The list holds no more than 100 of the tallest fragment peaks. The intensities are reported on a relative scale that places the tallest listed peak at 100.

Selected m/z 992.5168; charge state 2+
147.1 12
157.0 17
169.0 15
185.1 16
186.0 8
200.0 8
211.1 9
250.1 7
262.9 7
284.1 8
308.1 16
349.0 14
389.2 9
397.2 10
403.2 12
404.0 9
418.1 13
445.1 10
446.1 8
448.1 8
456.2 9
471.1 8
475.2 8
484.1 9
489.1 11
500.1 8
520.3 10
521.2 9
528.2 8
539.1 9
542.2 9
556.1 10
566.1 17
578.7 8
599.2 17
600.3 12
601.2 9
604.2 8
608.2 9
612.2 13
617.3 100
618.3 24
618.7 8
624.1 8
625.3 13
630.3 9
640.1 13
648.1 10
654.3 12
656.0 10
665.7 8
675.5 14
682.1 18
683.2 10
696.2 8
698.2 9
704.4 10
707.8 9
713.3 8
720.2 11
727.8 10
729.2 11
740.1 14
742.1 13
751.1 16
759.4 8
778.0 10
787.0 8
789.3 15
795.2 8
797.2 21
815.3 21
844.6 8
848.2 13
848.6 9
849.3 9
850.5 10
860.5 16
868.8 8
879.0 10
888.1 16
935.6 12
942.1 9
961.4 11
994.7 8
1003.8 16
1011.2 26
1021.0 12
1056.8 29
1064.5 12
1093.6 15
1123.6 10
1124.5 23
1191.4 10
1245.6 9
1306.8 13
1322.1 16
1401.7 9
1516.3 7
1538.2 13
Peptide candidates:
* ALVDQGYIYIAC[+57.0215]PPLYK, probability 98%
Mods: carbamidomethylation on C12 | Formula: C94H142N20O25S | Calculated mass: 1983.0176 Da | Share of listed intensity explained: 25% | From protein: DNA topoisomerase (ATP-hydrolyzing) (Tery_3961, Q10XN8) | Residues: 773-789 | Protein's organism: Trichodesmium erythraeum
Peak annotations: 147.1 -> y(1), 157.0 -> a(2), 185.1 -> b(2), 284.1 -> b(3), 520.3 -> y(4), 566.1 -> b(6)-H2O, 599.2 -> y(5)-H2O, 617.3 -> y(5), 618.3 -> y(5) M+1, 729.2 -> b(7)-H2O or y(12)^2, 759.4 -> y(6)-H2O, 848.2 -> y(7), 860.5 -> b(8), 961.4 -> y(8), 1124.5 -> y(9)

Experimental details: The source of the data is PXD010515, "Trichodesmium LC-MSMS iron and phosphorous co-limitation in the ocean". Material from Trichodesmium erythraeum IMS101 was analysed. Conditions of this sample: strain: IMS101. Peptides were generated by digestion with trypsin. Mass spectrometer: Orbitrap Fusion. Fragment tolerance: 0.5 m/z.